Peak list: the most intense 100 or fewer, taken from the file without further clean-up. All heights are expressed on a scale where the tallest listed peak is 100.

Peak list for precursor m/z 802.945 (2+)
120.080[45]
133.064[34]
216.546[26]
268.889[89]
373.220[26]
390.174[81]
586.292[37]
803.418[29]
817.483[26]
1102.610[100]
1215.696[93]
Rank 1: NFQIGDLALFLPTR - 90%
PTMs: none | Calculated monoisotopic mass: 1603.8722 Da | Explained intensity: 63% | Bonds covered: 4 of 13 | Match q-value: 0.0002 | Organism: Saccharomyces cerevisiae | Precursor neutral mass: 1603.875 Da
Fragment ions: {"120.080": "Imm-F", "373.220": "y3", "390.174": "b3", "817.483": "y7", "1102.610": "y10", "1215.696": "y11"}

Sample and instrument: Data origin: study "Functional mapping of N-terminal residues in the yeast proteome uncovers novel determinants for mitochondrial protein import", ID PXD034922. The sample was sourced from Saccharomyces cerevisiae. Conditions of this sample: strain: BY4741; material: cells; genotype: NAT3-protein A tagged; treatment: bait Nat3p (NatB); extract: IgG affinity purification of translating ribosomes (sel-TRAP). The protein sample was treated with trypsin for digestion. Acquired on Q Exactive with HCD.